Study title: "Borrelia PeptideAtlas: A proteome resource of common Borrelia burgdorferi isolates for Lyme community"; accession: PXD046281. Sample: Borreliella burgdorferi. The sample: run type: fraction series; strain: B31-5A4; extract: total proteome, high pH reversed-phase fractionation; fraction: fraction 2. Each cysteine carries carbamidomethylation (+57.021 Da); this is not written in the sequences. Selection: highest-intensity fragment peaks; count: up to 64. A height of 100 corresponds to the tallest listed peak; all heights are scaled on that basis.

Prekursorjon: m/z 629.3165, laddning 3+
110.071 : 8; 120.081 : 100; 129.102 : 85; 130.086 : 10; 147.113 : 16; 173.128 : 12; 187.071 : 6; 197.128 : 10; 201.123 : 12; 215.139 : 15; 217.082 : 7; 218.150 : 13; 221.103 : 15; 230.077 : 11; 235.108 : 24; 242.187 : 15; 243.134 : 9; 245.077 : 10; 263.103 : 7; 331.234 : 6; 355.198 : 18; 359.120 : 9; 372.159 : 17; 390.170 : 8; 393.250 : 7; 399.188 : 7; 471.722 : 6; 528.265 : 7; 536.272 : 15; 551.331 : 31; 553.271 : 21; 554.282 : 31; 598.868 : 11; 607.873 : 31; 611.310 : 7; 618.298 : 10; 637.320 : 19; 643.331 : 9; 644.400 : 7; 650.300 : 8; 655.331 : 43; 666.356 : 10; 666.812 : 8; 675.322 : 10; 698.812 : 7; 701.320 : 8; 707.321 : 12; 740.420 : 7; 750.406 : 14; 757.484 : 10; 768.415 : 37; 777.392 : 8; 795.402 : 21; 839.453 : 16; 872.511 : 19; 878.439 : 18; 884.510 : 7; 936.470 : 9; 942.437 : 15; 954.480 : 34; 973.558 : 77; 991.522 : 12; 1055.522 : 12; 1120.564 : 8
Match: (+42.01)-YEEKLKT(+79.97)DLEIAIAK (low); else (+42.01)-Y(+79.97)EEKLKTDLEIAIAK (low)
Neutral mass: 1884.928 Da
Peak labels, taking the likeliest candidate: 129.102 y1-H2O | 637.320 b10-H3PO4^2+ | 872.511 y8 | 147.113 y1 | 218.150 y2 | 201.123 y2-NH3 | 598.868 y11-H3PO4^2+ | 757.484 y7 | 130.086 y1-NH3 | 644.400 y6 | 331.234 y3